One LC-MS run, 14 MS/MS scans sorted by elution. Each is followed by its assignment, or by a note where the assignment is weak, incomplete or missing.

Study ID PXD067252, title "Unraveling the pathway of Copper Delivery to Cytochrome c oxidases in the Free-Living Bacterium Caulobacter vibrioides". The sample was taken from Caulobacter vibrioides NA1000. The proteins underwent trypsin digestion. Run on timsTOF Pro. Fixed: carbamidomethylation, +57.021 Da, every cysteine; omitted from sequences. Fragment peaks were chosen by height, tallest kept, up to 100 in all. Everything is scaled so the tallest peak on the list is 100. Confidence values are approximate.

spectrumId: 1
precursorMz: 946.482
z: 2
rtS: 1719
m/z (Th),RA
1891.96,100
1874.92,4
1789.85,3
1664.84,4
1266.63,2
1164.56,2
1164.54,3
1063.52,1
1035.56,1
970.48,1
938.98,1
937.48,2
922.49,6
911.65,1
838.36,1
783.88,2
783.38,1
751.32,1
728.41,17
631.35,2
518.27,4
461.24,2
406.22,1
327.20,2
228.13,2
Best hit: LNVNGGACALGHPIGASGAR - fairly high, 90%
Mods: only the fixed ones
Protein's organism: Caulobacter vibrioides
Measured neutral mass: 1890.949 Da
Order taken from the database: L1-N2, N4-A7, C8-A9, G11-H12, G15-R20
Peaks accounted for: b2 (228.13) | b3 (327.20) | y6 (518.27) | y7 (631.35) | y8 (728.41) | y17++ (783.38) | y10 (922.49) | p-H2O++ (937.48) | b10 (970.48) | y11 (1035.56) | b12 (1164.56) | y13 (1266.63) | y18 (1664.84) | p (1891.96)

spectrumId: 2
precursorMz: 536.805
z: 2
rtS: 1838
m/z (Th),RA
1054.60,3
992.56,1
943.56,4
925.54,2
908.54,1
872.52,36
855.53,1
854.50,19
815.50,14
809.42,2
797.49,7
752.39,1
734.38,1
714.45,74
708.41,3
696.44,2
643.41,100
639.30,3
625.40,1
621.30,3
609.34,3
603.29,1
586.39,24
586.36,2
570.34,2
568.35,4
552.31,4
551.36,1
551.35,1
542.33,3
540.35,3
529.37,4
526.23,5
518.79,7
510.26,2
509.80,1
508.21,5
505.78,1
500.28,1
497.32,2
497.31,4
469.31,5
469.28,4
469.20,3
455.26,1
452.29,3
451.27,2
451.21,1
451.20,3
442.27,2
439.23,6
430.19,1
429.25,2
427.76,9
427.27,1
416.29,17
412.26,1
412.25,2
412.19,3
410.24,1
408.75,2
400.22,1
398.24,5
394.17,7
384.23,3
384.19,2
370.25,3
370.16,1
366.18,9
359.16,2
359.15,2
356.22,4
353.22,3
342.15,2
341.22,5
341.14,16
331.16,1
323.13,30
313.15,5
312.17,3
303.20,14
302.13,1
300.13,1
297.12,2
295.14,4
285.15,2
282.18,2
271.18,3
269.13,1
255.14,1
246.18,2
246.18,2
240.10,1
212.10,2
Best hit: EAGTAGGLLGVK - high, 99%
Mods: none
Protein's organism: Caulobacter vibrioides
Measured neutral mass: 1071.595 Da
Order taken from the database: V11-K12
Peaks accounted for: b3-H2O (240.10) | y2 (246.18) | y3 (303.20) | b4-H2O (341.14) | GGLL internal (341.22) | b4 (359.16) | b5-H2O (412.19) | y4 (416.29) | y10-H2O++ (427.76) | b5 (430.19) | b6-H2O (469.20) | b7-H2O (526.23) | y5 (529.37) | y6 (586.39) | b8-H2O (639.30) | y7 (643.41) | y8 (714.45) | b9-H2O (752.39) | y9-H2O (797.49) | b10-H2O (809.42) | y9 (815.50) | y10-H2O (854.50) | y10 (872.52) | y11-H2O (925.54) | y11 (943.56)

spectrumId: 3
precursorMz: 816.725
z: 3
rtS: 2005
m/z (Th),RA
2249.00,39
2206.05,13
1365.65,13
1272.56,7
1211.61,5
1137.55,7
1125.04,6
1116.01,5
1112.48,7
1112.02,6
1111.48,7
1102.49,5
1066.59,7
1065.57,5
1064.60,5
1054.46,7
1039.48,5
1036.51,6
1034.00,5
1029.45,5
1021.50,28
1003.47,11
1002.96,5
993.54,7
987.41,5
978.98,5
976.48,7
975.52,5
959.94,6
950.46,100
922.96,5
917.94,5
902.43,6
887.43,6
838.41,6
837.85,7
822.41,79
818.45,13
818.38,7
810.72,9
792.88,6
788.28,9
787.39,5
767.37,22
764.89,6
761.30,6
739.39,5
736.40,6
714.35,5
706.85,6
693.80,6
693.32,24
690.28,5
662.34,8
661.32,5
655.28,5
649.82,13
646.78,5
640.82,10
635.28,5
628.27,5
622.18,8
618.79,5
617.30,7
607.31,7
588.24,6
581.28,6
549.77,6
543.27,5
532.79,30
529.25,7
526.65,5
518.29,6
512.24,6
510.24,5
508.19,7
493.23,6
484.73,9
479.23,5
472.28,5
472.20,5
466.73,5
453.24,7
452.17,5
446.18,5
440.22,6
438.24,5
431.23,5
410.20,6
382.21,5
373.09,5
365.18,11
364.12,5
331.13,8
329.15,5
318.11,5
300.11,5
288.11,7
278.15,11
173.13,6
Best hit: LISGEHVGSLAM[+15.9949]SEAGAGSDVVSMK - fairly high, 90%
Mods: oxidation on M12
Protein's organism: Caulobacter vibrioides
Measured neutral mass: 2447.153 Da
Order taken from the database: L1-G4, E5-V7, G8-L10, G16-A17, G18-V22, M24-K25
Peaks accounted for: y2 (278.15) | M[+15.9949]SE internal (364.12) | y3 (365.18) | y10-H2O++ (466.73) | b11++ (532.79) | b13-H2O++ (640.82) | b13++ (649.82) | y6-NH3 (661.32) | b14++ (714.35) | b7 (736.40) | p-H2O+++ (810.72) | y8 (822.41) | y10 (950.46) | b10-H2O (975.52) | b10 (993.54) | y11 (1021.50) | y21++ (1039.48) | y23-H2O++ (1102.49) | b12 (1211.61)

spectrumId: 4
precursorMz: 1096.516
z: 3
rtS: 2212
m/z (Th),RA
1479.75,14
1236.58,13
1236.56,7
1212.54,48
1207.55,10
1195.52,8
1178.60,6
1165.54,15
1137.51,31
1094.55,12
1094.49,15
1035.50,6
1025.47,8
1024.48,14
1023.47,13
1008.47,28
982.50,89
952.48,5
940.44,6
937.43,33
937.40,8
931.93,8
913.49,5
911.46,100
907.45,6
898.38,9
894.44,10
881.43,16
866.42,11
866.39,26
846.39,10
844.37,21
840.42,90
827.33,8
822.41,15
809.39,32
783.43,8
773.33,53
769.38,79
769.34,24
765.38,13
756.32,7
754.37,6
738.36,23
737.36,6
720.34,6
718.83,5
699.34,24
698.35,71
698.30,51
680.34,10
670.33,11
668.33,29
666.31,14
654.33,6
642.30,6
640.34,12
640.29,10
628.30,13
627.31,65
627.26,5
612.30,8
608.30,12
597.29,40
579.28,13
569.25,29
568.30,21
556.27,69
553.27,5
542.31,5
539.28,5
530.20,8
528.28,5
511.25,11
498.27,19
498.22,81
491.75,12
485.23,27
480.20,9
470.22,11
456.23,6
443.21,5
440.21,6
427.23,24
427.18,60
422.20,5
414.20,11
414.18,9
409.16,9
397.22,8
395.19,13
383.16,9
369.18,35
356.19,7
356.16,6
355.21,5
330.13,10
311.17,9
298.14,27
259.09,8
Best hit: AAAAEAAAAAAAAPAVEEAPAEEAPAAEAPAEEAAEG - fairly high, 90%
Mods: none
Protein's organism: Caulobacter vibrioides
Measured neutral mass: 3286.526 Da
Order taken from the database: A4-E5, P14-A24, P25-E28, P30-G37
Peaks accounted for: EAP internal (298.14) | EEA internal (330.13) | EAPA internal (369.18) | b5 (414.20) | EEAP internal (427.18) | b6 (485.23) | PAEEA internal (498.22) | b7 (556.27) | PAEEAA internal (569.25) | b8 (627.31) | b9-H2O (680.34) | b9 (698.35) | b10 (769.38) | y8 (773.33) | b11-H2O (822.41) | b11 (840.42) | y9 (844.37) | b12 (911.46) | b13 (982.50) | y34+++ (1025.47) | y13 (1212.54)

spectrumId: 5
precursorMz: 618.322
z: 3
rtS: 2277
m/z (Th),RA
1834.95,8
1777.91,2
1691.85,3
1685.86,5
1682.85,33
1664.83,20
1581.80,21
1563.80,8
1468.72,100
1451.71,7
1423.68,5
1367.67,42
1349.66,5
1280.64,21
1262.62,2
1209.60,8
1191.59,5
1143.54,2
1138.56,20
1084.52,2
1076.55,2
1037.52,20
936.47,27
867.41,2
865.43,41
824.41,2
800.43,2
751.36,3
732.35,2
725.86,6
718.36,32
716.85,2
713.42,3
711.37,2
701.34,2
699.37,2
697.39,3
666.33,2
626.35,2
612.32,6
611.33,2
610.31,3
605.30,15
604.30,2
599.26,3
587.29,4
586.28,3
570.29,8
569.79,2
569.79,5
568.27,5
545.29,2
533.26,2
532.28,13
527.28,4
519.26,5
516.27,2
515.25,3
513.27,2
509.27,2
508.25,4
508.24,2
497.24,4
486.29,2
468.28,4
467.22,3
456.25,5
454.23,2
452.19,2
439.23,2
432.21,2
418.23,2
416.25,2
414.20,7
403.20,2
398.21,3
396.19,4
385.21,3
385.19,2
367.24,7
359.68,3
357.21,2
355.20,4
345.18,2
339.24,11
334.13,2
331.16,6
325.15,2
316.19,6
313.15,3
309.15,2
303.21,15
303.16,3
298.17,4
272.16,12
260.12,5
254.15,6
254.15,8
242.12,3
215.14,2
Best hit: GITITSAATTAFWNDKR - high, 99%
Mods: none
Protein's organism: Caulobacter vibrioides
Measured neutral mass: 1851.944 Da
Order taken from the database: G1-I2, N14-D15, K16-R17
Peaks accounted for: TSA-H2O internal (242.12) | b3-H2O (254.15) | TSA internal (260.12) | b3 (272.16) | TIT-H2O internal (298.17) | y2 (303.21) | TIT internal (316.19) | TSAA internal (331.16) | AATT internal (345.18) | y5++ (359.68) | b4-H2O (367.24) | b5-H2O (468.28) | b5 (486.29) | y4-NH3 (515.25) | y8++ (519.26) | y4 (532.28) | y9++ (569.79) | y10++ (605.30) | p-H2O+++ (612.32) | b7-H2O (626.35) | b8-H2O (697.39) | y5-NH3 (701.34) | y5 (718.36) | y13-H2O++ (725.86) | y6 (865.43) | y7 (936.47) | y8 (1037.52) | y9 (1138.56) | y10-H2O (1191.59) | y10 (1209.60) | y11-H2O (1262.62) | y11 (1280.64) | y12-H2O (1349.66) | y12 (1367.67) | y13 (1468.72) | y14-H2O (1563.80) | y14 (1581.80) | y15-H2O (1664.83) | y15 (1682.85) | y16-H2O (1777.91)

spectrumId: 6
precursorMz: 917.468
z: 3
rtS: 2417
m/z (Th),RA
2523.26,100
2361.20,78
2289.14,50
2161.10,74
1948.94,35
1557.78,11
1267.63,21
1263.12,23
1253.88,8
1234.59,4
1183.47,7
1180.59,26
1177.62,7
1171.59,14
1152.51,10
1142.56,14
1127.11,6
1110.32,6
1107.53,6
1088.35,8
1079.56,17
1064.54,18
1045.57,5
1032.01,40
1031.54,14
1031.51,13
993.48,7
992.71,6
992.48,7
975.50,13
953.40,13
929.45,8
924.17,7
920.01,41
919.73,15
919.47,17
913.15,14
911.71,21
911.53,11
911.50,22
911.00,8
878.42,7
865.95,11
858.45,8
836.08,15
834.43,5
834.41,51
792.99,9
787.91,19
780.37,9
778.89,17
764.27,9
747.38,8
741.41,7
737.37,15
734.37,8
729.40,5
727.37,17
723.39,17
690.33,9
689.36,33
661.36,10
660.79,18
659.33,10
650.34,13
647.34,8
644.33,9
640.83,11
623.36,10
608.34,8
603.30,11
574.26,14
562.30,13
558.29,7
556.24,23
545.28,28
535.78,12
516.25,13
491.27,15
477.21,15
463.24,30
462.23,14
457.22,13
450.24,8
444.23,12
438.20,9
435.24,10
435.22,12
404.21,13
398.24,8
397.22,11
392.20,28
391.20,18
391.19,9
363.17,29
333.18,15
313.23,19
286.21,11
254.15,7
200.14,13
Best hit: NIYAQVIDDERGVTLASASTLEAEGK - high, 99%
Mods: none
Protein's organism: Caulobacter vibrioides
Measured neutral mass: 2749.382 Da
Order taken from the database: N1-I2, D8-R11, G12-V13, T14-A16, S17-A18, T20-E22, E24-K26
Peaks accounted for: a2 (200.14) | y3 (333.18) | YAQ internal (363.17) | b3 (391.20) | y4 (404.21) | b4-H2O (444.23) | b4 (462.23) | b11++ (659.33) | a6 (661.36) | b6 (689.36) | b13++ (737.37) | y7 (747.38) | b14-H2O++ (778.89) | y8 (834.43) | y10 (992.48) | y10 M+1 (993.48) | y20++ (1031.51) | y23-H2O++ (1171.59) | y23++ (1180.59) | b14-NH3 (1557.78) | y19 (1948.94) | y21 (2161.10) | y22 (2289.14) | y24 (2523.26)

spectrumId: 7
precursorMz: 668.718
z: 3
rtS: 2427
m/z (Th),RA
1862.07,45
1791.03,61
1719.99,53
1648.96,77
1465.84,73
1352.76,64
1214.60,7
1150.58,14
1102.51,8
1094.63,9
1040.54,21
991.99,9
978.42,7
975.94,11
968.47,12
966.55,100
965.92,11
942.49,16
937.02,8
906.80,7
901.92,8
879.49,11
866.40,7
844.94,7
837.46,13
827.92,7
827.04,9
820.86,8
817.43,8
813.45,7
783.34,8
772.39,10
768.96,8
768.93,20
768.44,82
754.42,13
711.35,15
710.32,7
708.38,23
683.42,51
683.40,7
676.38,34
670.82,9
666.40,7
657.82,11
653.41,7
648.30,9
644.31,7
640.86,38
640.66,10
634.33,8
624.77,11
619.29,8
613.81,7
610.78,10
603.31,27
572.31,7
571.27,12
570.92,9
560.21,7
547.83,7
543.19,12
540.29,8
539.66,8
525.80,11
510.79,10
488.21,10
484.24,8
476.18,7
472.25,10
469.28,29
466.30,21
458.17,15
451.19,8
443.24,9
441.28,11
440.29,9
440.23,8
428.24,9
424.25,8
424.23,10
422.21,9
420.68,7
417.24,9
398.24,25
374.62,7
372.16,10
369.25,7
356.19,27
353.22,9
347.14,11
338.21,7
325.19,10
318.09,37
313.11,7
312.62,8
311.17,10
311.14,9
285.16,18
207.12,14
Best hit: AAAAALALAADKPWPQVALR - high, 99%
Mods: none
Protein's organism: Caulobacter vibrioides
Measured neutral mass: 2003.132 Da
Order taken from the database: A7-L8, A10-D11, P13-W14, P15-R20
Peaks accounted for: b4 (285.16) | PQV internal (325.19) | b5 (356.19) | y4-NH3 (441.28) | b6 (469.28) | b12-H2O++ (510.79) | y9++ (547.83) | y11++ (640.86) | y12++ (676.38) | y6 (683.42) | y14++ (768.44) | y8 (966.55) | y15 (1648.96) | y16 (1719.99) | y17 (1791.03) | y18 (1862.07)

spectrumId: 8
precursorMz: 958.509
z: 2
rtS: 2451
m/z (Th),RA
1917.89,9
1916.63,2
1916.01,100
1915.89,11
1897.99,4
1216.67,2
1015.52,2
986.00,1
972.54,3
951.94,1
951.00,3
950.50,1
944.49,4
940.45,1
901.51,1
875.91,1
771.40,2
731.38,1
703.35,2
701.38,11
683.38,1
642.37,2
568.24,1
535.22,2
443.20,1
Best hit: TPVGSFNGALASLPASELGK - low, 60%
Measured neutral mass: 1915.003 Da
Peaks accounted for: y7-H2O (683.38) | y7 (701.38) | b7 (703.35) | y9 (901.51) | b10 (944.49) | y10 (972.54) | b11 (1015.52) | p (1916.01)

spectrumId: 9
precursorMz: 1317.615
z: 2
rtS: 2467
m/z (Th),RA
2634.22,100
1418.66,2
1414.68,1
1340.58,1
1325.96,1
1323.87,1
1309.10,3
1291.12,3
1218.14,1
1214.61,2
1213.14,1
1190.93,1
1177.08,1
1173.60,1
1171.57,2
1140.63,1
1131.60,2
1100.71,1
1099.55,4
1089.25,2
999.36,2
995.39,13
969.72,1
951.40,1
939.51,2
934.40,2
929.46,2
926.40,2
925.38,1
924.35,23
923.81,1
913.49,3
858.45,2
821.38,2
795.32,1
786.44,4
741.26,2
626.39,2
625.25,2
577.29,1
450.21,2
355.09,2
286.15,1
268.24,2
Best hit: LIEQGLMQADAGADILAPSDMM[+15.9949]DGR - very low, 35%; or LIEQGLMQADAGADILAPSDM[+15.9949]MDGR - very low, 25%
The fragments leave the site open.
Measured neutral mass: 2633.215 Da
Peaks accounted for (best match): y5 (625.25) | b8 (913.49) | y8 (924.35) | y9 (995.39) | b10 (1099.55) | p-NH3++ (1309.10) | p (2634.22)

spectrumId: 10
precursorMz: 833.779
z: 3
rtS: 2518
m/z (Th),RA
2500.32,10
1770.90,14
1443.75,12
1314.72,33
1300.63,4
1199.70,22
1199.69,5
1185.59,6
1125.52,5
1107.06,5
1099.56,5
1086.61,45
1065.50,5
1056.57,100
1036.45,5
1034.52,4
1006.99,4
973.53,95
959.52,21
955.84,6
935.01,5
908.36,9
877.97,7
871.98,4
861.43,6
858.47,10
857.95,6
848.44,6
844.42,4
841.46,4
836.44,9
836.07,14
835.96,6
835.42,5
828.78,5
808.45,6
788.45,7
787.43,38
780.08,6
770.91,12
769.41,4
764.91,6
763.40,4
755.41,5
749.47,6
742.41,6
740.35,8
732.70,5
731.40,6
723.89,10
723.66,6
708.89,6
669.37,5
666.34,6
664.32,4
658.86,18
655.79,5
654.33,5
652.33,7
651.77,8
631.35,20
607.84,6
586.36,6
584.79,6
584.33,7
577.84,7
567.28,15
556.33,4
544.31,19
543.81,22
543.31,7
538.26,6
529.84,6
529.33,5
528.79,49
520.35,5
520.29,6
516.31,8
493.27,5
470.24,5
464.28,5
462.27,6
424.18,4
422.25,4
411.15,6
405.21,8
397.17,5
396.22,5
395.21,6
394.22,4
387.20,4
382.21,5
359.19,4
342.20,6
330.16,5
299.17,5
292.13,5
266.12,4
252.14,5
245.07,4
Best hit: AMVHQPPVLILDEPTAGVDVELR - high, 99%
Mods: none
Protein's organism: Caulobacter vibrioides
Measured neutral mass: 2498.315 Da
Order taken from the database: A1-P6, P7-L9, G17-V18, V20-R23
Peaks accounted for: HQ internal (266.12) | ILD internal (342.20) | y7++ (394.22) | y4 (516.31) | PPVLI internal (520.35) | y10++ (528.79) | b10++ (543.81) | y11-NH3++ (584.79) | y5 (631.35) | b6 (664.32) | y14-NH3++ (755.41) | y7-H2O (769.41) | b14++ (770.91) | y7 (787.43) | b16-NH3++ (848.44) | y8 (858.47) | b18++ (935.01) | y9 (959.52) | b9 (973.53) | y10 (1056.57) | b10 (1086.61) | y11 (1185.59) | b11 (1199.70) | y12 (1300.63) | b12 (1314.72) | b13 (1443.75)

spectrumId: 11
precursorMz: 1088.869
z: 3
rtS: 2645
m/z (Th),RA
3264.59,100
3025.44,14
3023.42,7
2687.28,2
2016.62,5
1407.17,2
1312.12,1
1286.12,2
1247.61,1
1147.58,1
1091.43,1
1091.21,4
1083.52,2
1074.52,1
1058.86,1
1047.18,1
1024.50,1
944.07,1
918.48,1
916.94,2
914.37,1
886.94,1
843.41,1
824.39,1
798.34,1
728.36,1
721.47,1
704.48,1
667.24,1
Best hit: AGLPLQDM[+15.9949]EFVQFHPTGIYGAGCLITEGAR - low, 60%
Measured neutral mass: 3263.585 Da
Peaks accounted for: b8-H2O (824.39) | y17++ (886.94) | y19++ (1024.50) | y21++ (1147.58) | y25++ (1407.17) | y27 (3023.42) | p (3264.59)

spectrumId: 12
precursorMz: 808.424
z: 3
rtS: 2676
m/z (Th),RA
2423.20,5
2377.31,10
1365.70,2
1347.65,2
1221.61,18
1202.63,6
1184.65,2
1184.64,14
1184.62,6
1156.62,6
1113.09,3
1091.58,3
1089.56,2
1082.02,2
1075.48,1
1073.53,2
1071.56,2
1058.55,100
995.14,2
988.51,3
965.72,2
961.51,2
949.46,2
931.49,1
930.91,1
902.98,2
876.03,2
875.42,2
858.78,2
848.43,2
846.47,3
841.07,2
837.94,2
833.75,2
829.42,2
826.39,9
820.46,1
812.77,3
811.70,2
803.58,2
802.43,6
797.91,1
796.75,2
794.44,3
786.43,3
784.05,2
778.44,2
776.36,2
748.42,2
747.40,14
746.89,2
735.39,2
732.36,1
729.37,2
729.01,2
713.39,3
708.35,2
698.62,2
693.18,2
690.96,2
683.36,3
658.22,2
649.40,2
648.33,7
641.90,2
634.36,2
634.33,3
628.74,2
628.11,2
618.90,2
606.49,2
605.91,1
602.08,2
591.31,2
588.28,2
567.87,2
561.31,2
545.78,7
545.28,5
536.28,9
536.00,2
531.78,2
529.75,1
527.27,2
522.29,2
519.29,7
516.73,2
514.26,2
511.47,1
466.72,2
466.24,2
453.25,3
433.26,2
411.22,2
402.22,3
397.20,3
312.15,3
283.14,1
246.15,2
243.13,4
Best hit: IEGATFLAQGTLYPDVVESVSAR - high, 99%
Mods: none
Protein's organism: Caulobacter vibrioides
Measured neutral mass: 2422.250 Da
Order taken from the database: I1-E2, G3-F6, L7-Q9, S19-S21, A22-R23
Peaks accounted for: b2 (243.13) | y2 (246.15) | PDVV internal (411.22) | y5 (519.29) | y6 (648.33) | y14++ (746.89) | y7 (747.40) | p-H2O+++ (802.43) | y16-NH3++ (837.94) | y8 (846.47) | y17++ (902.98) | b9 (931.49) | y9 (961.51) | b10 (988.51) | y10 (1058.55) | b11-H2O (1071.56) | b11 (1089.56) | b12-H2O (1184.64) | b12 (1202.63) | y11 (1221.61) | b13 (1365.70)

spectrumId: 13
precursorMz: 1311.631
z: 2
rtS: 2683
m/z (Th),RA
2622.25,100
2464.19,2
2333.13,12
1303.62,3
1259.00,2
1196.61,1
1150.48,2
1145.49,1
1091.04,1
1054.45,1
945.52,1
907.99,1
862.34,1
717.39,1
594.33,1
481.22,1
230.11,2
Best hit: ASMPGMM[+15.9949]DTVLNLGLNDETVEGLAK - very low, 30%; or ASMPGM[+15.9949]MDTVLNLGLNDETVEGLAK - very low, 30%
The fragments leave the site open.
Measured neutral mass: 2621.247 Da
Peaks accounted for (best match): b11 (1150.48) | y22 (2333.13) | y23 (2464.19) | p (2622.25)

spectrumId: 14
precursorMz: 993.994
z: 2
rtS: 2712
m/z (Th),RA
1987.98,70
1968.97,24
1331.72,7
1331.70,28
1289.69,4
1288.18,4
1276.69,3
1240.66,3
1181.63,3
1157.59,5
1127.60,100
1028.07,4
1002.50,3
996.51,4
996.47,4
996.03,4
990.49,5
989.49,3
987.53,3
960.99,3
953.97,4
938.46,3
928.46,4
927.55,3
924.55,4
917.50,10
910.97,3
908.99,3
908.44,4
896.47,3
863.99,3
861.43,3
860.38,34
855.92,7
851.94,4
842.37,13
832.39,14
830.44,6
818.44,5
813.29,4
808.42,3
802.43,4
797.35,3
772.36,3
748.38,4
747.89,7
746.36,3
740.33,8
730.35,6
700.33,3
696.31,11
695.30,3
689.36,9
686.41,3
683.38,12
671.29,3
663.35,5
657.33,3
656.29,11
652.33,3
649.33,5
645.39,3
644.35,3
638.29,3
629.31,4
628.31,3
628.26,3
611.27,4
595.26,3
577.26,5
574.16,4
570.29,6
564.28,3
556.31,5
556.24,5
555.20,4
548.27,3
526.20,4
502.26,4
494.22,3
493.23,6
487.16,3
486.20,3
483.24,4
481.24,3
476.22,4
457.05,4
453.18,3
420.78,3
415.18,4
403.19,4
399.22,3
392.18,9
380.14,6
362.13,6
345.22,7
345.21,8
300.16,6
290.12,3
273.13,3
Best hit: LYDTYGFPLDLTQDAVR - high, 99%
Mods: none
Protein's organism: Caulobacter vibrioides
Measured neutral mass: 1985.973 Da
Order taken from the database: L1-Y2, G6-F7, P8-D10, T12-D14, A15-R17
Peaks accounted for: y3 (345.22) | YDT-H2O internal (362.13) | YDT internal (380.14) | b3 (392.18) | b4 (493.23) | y5-H2O (570.29) | b5-H2O (638.29) | b5 (656.29) | y6 (689.36) | b6-H2O (695.30) | y13++ (747.89) | y7 (802.43) | a7 (832.39) | b7-H2O (842.37) | y15++ (855.92) | b7 (860.38) | y10 (1127.60) | y12 (1331.70)